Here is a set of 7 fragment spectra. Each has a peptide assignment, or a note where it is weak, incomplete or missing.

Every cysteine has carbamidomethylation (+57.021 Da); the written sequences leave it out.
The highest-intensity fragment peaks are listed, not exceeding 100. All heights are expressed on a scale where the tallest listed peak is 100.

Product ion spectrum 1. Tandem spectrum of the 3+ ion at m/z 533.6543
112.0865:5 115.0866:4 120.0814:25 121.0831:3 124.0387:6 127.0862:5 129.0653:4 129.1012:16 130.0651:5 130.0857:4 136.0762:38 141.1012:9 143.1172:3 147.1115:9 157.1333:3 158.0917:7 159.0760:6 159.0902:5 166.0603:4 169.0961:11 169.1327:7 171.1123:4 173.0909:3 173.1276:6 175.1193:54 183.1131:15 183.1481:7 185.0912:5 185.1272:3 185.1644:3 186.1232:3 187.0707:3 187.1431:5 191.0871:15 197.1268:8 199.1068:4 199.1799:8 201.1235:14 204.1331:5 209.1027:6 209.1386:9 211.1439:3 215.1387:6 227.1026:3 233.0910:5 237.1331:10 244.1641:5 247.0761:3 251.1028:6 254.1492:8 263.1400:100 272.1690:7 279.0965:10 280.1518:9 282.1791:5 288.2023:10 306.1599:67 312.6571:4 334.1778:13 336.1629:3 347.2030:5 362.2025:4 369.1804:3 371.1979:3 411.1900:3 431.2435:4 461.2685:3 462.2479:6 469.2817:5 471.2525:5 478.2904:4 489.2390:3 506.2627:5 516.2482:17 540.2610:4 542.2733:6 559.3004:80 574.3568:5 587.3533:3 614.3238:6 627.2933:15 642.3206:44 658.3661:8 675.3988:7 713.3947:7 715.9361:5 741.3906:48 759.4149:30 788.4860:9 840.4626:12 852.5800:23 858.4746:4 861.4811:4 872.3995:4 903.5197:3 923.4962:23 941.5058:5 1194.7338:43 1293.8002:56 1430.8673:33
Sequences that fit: no reliable match

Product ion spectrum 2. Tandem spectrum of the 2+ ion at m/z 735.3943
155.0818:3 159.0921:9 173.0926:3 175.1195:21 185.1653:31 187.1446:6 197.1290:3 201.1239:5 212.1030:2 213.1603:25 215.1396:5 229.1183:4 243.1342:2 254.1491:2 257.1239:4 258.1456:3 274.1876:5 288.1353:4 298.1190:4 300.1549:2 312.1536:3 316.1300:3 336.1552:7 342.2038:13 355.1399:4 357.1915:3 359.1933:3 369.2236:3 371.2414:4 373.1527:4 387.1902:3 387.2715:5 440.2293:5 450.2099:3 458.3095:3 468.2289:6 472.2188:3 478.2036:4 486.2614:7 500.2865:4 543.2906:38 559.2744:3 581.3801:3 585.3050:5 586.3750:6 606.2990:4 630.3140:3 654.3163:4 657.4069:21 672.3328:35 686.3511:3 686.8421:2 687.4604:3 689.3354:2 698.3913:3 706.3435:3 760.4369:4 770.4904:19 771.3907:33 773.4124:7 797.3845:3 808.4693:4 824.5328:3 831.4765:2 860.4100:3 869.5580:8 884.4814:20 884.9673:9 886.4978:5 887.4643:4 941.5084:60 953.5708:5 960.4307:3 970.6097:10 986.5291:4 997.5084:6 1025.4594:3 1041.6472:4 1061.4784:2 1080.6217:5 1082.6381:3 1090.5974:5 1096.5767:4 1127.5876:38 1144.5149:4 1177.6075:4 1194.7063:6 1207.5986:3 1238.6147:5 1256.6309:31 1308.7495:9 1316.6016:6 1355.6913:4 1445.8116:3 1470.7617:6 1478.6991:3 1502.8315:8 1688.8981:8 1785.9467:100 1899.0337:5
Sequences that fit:
- LVEWGLVEGPVDR selected as M+1 (0.99)
PTMs: none; Backbone bonds with an ion: 9 of 12; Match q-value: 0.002; Protein's organism: Streptomyces rimosus
Assignments: 175.1195 (y1 +R); 543.2906 (y5); 672.3328 (y6 +E); 884.4814 (y8 +LV); 941.5084 (y9 +G); 1127.5876 (y10 +W); 1256.6309 (y11 +E); 1355.6913 (y12 +V); 213.1603 (b2 +LV); 342.2038 (b3 +E); 585.3050 (b5 +WG); 698.3913 (b6 +L); 654.3163 (y6-H2O); 1238.6147 (y11-H2O); 185.1653 (a2); 155.0818 (int. GP); 197.1290 (int. PV); 201.1239 (int. VE-CO); 229.1183 (int. VE); 254.1491 (int. GPV); 288.1353 (int. EW-CO); 298.1190 (int. EW-H2O); 312.1536 (int. PVD); 316.1300 (int. EW); 355.1399 (int. EWG-H2O); 357.1915 (int. WGL); 373.1527 (int. EWG); 472.2188 (int. VEWG); 159.0921 (Imm-W)

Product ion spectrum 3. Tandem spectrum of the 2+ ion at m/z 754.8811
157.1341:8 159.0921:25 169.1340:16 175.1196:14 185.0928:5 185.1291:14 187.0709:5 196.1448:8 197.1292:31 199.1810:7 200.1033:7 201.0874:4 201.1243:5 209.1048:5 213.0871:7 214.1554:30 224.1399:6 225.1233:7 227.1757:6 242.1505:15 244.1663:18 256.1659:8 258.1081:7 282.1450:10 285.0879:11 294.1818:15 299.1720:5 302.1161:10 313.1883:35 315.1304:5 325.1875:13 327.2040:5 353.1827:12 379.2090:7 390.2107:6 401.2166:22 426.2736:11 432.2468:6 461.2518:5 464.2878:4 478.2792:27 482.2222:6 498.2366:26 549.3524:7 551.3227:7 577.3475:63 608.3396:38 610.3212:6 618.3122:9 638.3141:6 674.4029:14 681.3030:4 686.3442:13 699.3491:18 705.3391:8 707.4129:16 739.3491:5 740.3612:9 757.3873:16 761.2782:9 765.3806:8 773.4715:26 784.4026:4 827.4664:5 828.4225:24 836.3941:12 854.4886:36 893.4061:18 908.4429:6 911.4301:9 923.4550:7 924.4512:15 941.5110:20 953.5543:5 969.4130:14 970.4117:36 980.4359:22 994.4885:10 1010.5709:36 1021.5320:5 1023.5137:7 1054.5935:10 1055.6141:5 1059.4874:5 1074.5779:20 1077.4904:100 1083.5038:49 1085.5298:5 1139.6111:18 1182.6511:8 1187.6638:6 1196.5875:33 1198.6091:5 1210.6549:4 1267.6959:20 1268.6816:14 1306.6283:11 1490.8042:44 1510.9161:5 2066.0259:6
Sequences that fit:
- LAQLIDDMFASQR selected as M+1 (0.90)
PTMs: none; Backbone bonds with an ion: 7 of 12; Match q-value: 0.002; Protein's organism: Streptomyces rimosus
Assignments: 175.1196 (y1 +R); 390.2107 (y3 +SQ); 461.2518 (y4 +A); 969.4130 (y8); 185.1291 (b2 +LA); 313.1883 (b3 +Q); 426.2736 (b4 +L); 157.1341 (a2); 970.4117 (y8 iso1)

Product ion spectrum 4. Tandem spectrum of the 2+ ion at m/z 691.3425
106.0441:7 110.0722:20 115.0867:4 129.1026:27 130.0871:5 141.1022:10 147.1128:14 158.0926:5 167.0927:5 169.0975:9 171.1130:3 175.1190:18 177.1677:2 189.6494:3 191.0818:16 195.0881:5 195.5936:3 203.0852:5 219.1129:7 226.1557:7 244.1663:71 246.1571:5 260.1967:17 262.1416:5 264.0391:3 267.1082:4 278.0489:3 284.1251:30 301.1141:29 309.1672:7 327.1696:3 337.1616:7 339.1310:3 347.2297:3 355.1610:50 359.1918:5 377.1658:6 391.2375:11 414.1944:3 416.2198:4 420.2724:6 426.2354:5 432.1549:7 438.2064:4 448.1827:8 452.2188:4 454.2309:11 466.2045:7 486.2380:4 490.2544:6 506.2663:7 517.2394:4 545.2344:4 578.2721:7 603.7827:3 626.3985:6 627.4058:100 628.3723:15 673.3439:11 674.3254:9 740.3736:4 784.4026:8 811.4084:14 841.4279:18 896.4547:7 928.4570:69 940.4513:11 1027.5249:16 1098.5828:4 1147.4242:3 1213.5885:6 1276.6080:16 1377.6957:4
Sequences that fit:
- PADAVSGGVAAHSSR (0.99)
PTMs: none; Backbone bonds with an ion: 8 of 14; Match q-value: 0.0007; Protein's organism: Streptomyces rimosus
Assignments: 175.1190 (y1 +R); 486.2380 (y4 +HSS); 784.4026 (y8); 841.4279 (y9 +G); 928.4570 (y10 +S); 1027.5249 (y11 +V); 1098.5828 (y12 +A); 1213.5885 (y13 +D); 169.0975 (b2 +PA); 284.1251 (b3 +D); 355.1610 (b4 +A); 454.2309 (b5 +V); 896.4547 (b11); 158.0926 (y1-NH3); 141.1022 (a2); 426.2354 (a5); 110.0722 (Imm-H)

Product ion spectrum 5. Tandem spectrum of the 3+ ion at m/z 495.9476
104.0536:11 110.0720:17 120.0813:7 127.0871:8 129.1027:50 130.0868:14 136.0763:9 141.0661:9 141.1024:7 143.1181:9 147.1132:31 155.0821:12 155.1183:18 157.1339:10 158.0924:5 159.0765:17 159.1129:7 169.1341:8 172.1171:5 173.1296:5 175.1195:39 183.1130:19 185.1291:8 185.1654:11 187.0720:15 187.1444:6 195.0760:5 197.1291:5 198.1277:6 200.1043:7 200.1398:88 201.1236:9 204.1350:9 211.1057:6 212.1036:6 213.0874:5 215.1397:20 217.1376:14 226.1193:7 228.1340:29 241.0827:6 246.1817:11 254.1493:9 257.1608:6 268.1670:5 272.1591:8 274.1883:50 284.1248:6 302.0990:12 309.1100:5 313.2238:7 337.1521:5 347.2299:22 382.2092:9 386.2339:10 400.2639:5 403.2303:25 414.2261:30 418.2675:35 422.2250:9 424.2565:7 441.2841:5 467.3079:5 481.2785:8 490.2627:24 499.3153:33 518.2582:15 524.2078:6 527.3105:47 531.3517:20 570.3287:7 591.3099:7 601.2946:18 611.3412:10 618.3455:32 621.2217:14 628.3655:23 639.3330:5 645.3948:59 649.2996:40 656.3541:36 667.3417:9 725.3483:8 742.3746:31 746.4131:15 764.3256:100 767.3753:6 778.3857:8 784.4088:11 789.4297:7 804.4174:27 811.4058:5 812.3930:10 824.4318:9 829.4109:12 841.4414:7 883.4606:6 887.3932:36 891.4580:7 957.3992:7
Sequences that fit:
- KLAQEN(+0.98)GVNLATVK (0.95)
PTMs: deamidation on N6; Backbone bonds with an ion: 10 of 13; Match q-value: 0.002; Protein's organism: Streptomyces rimosus
Assignments: 147.1132 (y1 +K); 246.1817 (y2 +V); 347.2299 (y3 +T); 418.2675 (y4 +A); 531.3517 (y5 +L); 645.3948 (y6 +N); 313.2238 (b3 +KLA); 441.2841 (b4 +Q); 570.3287 (b5 +E); 742.3746 (b7 +N(+0.98)G); 841.4414 (b8 +V); 129.1027 (y1-H2O); 130.0868 (y1-NH3); 201.1236 (y4-NH3^2+); 628.3655 (y6-NH3); 424.2565 (b4-NH3); 667.3417 (b6-H2O); 725.3483 (b7-NH3); 254.1493 (int. ATV-H2O); 272.1591 (int. ATV); 302.0990 (int. EN(+0.98)G)

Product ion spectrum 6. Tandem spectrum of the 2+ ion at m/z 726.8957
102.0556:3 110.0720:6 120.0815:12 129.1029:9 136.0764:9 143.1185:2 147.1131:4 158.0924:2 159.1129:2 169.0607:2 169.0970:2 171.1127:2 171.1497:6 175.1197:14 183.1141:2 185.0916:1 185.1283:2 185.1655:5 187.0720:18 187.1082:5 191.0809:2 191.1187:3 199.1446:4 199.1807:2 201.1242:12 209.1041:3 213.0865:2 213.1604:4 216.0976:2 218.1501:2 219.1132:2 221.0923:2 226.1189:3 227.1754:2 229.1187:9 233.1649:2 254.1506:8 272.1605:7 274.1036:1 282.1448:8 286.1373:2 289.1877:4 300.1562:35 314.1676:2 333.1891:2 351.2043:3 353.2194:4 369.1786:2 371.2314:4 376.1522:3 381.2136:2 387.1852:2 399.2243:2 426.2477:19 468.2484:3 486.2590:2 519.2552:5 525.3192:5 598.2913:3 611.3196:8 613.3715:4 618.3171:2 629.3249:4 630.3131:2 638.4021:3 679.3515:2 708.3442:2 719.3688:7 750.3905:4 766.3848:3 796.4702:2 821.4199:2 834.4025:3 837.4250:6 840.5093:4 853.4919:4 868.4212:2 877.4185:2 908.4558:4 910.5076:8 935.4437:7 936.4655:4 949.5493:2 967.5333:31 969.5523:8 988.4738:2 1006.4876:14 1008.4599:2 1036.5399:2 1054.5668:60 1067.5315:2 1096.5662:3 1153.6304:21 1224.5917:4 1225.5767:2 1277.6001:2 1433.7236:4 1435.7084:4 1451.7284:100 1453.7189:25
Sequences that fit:
- EGIVSGGGSALVHAAK (0.99)
PTMs: none; Backbone bonds with an ion: 13 of 15; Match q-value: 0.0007; Protein's organism: Streptomyces rimosus
Assignments: 147.1131 (y1 +K); 218.1501 (y2 +A); 289.1877 (y3 +A); 426.2477 (y4 +H); 525.3192 (y5 +V); 638.4021 (y6 +L); 796.4702 (y8 +SA); 853.4919 (y9 +G); 910.5076 (y10 +G); 967.5333 (y11 +G); 1054.5668 (y12 +S); 1153.6304 (y13 +V); 187.0720 (b2 +EG); 300.1562 (b3 +I); 399.2243 (b4 +V); 486.2590 (b5 +S); 129.1029 (y1-H2O); 201.1242 (y2-NH3); 169.0607 (b2-H2O); 282.1448 (b3-H2O); 381.2136 (b4-H2O); 468.2484 (b5-H2O); 102.0556 (a1); 272.1605 (a3); 371.2314 (a4); 143.1185 (int. GI-CO); 159.1129 (int. VS-CO); 169.0970 (int. VS-H2O); 171.1127 (int. GI); 185.1283 (int. AL); 185.1655 (int. IV-CO); 187.1082 (int. VS); 209.1041 (int. HA); 213.1604 (int. IV); 216.0976 (int. GSA); 110.0720 (Imm-H)

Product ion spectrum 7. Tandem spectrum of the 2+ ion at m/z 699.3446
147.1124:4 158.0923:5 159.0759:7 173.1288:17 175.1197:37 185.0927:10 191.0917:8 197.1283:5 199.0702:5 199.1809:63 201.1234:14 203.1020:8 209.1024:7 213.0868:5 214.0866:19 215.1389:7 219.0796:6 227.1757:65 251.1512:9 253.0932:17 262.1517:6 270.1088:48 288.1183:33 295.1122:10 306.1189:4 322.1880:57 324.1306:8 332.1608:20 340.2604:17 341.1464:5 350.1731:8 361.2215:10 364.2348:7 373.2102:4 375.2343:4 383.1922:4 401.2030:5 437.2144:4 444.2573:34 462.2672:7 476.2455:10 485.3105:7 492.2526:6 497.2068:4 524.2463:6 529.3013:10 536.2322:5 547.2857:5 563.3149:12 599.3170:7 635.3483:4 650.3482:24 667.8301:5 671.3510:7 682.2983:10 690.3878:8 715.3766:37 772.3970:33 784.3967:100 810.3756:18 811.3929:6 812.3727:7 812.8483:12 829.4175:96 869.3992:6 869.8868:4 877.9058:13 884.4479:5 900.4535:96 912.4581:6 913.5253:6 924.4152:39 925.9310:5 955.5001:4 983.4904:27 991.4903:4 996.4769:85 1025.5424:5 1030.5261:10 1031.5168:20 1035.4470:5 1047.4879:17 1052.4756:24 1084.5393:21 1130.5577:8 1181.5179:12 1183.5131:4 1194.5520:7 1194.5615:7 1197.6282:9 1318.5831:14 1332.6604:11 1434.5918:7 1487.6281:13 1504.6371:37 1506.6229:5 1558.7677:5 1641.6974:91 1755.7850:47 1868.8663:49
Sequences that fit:
- ASEIPDPQDPATR selected as M+1 (0.90)
PTMs: none; Backbone bonds with an ion: 6 of 12; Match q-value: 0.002; Protein's organism: Streptomyces rimosus
Assignments: 175.1197 (y1 +R); 444.2573 (y4 +PAT); 784.3967 (y7 +PQD); 996.4769 (y9 +PD); 159.0759 (b2 +AS); 288.1183 (b3 +E); 401.2030 (b4 +I); 158.0923 (y1-NH3); 270.1088 (b3-H2O); 383.1922 (b4-H2O); 373.2102 (a4); 341.1464 (int. DPQ)

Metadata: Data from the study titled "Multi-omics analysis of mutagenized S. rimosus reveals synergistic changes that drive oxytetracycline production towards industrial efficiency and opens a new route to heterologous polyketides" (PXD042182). The sample originates from Streptomyces rimosus subsp. rimosus. The peptides result from digestion with trypsin. Recorded on Q Exactive HF. Note that fragments of known charge are reported as if singly charged.